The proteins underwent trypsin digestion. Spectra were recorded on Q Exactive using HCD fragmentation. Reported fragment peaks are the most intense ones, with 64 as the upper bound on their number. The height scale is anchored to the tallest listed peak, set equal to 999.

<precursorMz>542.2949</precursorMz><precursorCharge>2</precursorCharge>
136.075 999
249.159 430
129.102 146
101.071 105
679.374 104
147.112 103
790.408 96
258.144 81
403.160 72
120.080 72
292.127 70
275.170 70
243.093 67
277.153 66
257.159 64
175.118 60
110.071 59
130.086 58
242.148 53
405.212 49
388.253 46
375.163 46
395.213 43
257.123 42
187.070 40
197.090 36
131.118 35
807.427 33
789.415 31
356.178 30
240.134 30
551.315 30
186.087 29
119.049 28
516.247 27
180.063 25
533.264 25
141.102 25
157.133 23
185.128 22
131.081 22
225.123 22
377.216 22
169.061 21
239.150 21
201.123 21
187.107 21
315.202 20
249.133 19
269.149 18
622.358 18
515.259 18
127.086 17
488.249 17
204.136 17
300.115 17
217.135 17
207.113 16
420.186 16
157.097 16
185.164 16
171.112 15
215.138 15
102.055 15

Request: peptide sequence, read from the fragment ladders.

At charge 2+, a precursor m/z of 542.2949 gives a neutral mass of 1082.575 Da.

Here is the y series, read from the C-terminus and starting from water plus a proton (19.018):
y1 147.112: +128.094 = K
y2 275.170: +128.058 = Q
y3 388.253: +113.083 = L/I
y4 551.315: +163.062 = Y
y5 622.358: +71.043 = A
y6 679.374: +57.016 = G
y7 807.427: +128.053 = Q
From the last y ion to the whole peptide (MH+): 276.16 = a gap that may be L/I + Y (this step gives no order)

b series (read from the N-terminus; start 1.007, a proton):
b2 277.153: +276.146 = a gap that may be L/I + Y (this step gives no order)
b3 405.212: +128.059 = Q
b? 533.264: +128.052 = a gap that may be Q, or A + G (this step gives no order)

These steps get as far as <gap 276.146>QGAYLQK, leaving the gaps open. L is written for L/I.

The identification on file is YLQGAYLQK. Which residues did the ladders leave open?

YL accounts for the 276.146 gap (calc. 276.147).
Peptide mass: 1082.576 Da (calculated).

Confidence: confident
Peak labels:
101.071	immonium Q
129.102	y1-H2O
130.086	y1-NH3
136.075	immonium Y
147.112	y1
186.087	int QG
242.148	int LQ
249.159	a2
257.123	int QGA
257.159	y2-H2O
258.144	y2-NH3
275.170	y2
277.153	b2
292.127	int GAY
377.216	a3
388.253	y3
405.212	b3
420.186	int QGAY
515.259	b5-H2O
516.247	b5-NH3
533.264	b5
551.315	y4
622.358	y5
679.374	y6
790.408	y7-NH3
807.427	y7